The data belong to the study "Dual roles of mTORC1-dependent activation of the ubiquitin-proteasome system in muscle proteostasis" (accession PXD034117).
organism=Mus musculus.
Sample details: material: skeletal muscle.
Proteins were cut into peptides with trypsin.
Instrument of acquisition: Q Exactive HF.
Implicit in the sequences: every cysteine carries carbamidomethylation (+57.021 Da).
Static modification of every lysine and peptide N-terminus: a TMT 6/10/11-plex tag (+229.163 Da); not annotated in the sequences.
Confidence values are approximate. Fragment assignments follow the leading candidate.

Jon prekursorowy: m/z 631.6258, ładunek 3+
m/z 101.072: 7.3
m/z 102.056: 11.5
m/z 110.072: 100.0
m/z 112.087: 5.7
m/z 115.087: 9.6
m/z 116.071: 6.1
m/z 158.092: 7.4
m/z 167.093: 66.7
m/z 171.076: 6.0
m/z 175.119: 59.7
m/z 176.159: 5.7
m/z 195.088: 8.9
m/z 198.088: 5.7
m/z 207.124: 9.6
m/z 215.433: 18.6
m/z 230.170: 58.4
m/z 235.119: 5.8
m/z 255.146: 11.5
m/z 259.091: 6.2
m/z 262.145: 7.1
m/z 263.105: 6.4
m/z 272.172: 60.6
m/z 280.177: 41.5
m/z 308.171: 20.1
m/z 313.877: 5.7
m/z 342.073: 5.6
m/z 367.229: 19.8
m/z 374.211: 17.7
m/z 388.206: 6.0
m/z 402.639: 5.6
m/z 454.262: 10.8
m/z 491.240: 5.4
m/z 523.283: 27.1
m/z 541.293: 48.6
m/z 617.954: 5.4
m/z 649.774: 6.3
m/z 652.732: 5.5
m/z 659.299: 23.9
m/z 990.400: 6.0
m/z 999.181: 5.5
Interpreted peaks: 175.119 y1 +R | 272.172 y2 +P | 659.299 y5 +EEE | 990.400 y8 +SED | 367.229 b1 +H | 454.262 b2 +S | 541.293 b3 +S | 388.206 b5++ +PH | 158.092 y1-NH3 | 255.146 y2-NH3 | 523.283 b3-H2O | 262.145 b3-H2O++ | 207.124 internal PH-CO | 235.119 internal PH | 259.091 internal EE | 101.072 immonium Q | 102.056 immonium E | 110.072 immonium H | 112.087 immonium R-NH3 | 230.170 whole tag
Best candidate: HSSPHQSEDEEEPR [99%]
Formula: C74[13C]4H118N23[15N]O31
Backbone bonds with an ion: 8 of 13
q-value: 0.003
Order not shown by the fragments: P4-H5, S7-D9